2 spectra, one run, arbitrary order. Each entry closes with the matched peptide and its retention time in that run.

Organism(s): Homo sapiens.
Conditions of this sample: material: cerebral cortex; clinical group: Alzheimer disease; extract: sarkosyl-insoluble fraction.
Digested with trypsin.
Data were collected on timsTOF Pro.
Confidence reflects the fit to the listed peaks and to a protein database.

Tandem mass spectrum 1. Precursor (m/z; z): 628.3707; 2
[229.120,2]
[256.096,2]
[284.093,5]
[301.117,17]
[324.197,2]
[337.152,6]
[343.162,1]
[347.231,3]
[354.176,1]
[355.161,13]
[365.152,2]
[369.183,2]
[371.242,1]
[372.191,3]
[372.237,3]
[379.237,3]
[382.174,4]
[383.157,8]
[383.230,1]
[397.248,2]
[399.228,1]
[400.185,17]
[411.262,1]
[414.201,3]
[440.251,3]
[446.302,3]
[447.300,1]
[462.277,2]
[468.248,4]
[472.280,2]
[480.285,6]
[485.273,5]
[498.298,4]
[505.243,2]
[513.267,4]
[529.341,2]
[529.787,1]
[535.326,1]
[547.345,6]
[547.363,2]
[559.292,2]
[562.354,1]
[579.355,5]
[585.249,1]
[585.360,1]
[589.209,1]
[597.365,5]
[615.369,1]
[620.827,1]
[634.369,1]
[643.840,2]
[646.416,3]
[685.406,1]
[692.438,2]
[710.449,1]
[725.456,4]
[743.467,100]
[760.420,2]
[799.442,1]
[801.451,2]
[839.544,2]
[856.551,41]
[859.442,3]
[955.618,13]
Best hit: GNEVIPVTVTVK, 99%
Assignments:
internal-EV 229.120
b3-NH3 284.093
b3 301.117
internal-NEV 343.162
y3 347.231
a4 372.191
y7^2 372.237
b4-H2O 382.174
b4-NH3 383.157
internal-PVTV 397.248
b4 400.185
internal-IPVT 411.262
y4 446.302
a5 485.273
b5 513.267
y5-H2O 529.341
y5 547.345
internal-PVTVTV 597.365
y6 646.416
y7-H2O 725.456
y7 743.467
y8 856.551
y9 955.618
Elution time: 54.2 minutes

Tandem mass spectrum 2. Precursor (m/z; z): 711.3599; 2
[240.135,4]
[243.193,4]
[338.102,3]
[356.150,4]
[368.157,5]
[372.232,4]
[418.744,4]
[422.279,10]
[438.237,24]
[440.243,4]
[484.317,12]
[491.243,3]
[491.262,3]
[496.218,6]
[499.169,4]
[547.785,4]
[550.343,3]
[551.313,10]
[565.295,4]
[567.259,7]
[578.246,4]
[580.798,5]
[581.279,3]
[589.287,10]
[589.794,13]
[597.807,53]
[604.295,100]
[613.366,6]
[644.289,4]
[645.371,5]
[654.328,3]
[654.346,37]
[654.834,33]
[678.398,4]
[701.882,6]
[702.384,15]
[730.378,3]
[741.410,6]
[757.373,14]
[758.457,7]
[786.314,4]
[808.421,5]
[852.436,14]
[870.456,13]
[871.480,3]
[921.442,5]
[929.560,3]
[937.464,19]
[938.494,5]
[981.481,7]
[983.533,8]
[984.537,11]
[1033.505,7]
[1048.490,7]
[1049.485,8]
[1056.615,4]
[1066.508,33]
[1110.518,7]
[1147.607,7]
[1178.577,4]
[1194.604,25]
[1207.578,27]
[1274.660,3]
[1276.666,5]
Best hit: LTPEEC[+71.0371]QQFKK, 99%
Assignments:
y3 422.279
y7^2 491.243
y4 550.343
y9^2 604.295
y5 678.398
internal-PEEC[+71.0371]QQ 786.314
y6 852.436
y7 981.481
y8 1110.518
y9 1207.578
Elution time: 29.5 minutes